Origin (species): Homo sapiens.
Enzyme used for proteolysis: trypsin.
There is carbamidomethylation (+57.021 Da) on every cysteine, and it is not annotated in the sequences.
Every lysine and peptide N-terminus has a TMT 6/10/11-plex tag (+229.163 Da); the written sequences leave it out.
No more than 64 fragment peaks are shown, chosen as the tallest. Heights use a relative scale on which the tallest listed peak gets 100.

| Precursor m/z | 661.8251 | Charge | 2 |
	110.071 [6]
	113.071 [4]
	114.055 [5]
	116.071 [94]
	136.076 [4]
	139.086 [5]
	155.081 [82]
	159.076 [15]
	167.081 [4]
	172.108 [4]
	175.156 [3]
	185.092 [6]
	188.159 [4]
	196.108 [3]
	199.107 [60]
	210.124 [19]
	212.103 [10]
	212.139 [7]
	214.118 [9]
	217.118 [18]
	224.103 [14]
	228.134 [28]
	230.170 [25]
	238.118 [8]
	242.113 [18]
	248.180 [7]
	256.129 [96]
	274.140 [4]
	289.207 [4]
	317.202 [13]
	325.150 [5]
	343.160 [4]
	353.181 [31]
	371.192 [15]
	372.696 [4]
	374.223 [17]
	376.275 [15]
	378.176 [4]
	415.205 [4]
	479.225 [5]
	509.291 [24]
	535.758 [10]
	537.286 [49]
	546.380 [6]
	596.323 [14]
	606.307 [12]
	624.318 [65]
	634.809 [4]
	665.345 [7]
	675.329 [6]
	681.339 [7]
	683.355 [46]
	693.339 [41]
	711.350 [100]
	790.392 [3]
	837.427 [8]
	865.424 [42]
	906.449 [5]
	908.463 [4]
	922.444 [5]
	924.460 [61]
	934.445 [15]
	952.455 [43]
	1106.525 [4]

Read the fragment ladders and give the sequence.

A precursor at m/z 661.8251 with charge 2+ means a neutral mass of 1321.636 Da.

Here is the y series, read from the C-terminus and starting from water plus a proton (19.018):
y1 116.071: +97.053 = P
y2 217.118: +101.047 = T
y3 274.140: +57.022 = G
y4 371.192: +97.052 = P
Between the last y ion and the whole peptide (MH+): 951.45 = a stretch of undetermined residues

b ladder (N-terminus first), start = proton (1.007):
b1 317.202: +316.195 = S with the terminal +229.16
b2 374.223: +57.021 = G
b3 537.286: +163.063 = Y
b4 624.318: +87.032 = S
b5 711.350: +87.032 = S
b7 865.424: +154.074 = perhaps G + P (order unknown)
b8 952.455: +87.031 = S
b10 1106.525: +154.070 = perhaps G + P (order unknown)
From the final b ion to the whole peptide (MH+ minus water): 198.11 = perhaps P + T (order unknown)

So far the sequence reads SGYSS[154.074 Da]SPGTP, with masses in place of the unread parts.

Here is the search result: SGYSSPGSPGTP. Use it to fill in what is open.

154.074: PG, 154.074 by calculation
Its calculated mass is 1321.635 Da, and the precursor gives 1321.636.

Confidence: 99%
Fragment assignments:
116.071  y1
136.076  imm. Y
155.081  internal PG
159.076  internal GT
167.081  internal SP-H2O
185.092  internal SP
199.107  y2-H2O
217.118  y2
224.103  internal SPG-H2O
230.170  intact tag
242.113  internal SPG
256.129  y3-H2O
274.140  y3
289.207  a1
317.202  b1
343.160  internal SPGT
353.181  y4-H2O
371.192  y4
374.223  b2
509.291  a3
537.286  b3
596.323  a4
606.307  b4-H2O
624.318  b4
683.355  a5
693.339  b5-H2O
711.350  b5
790.392  b6-H2O
837.427  a7
865.424  b7
924.460  a8
934.445  b8-H2O
952.455  b8
1106.525  b10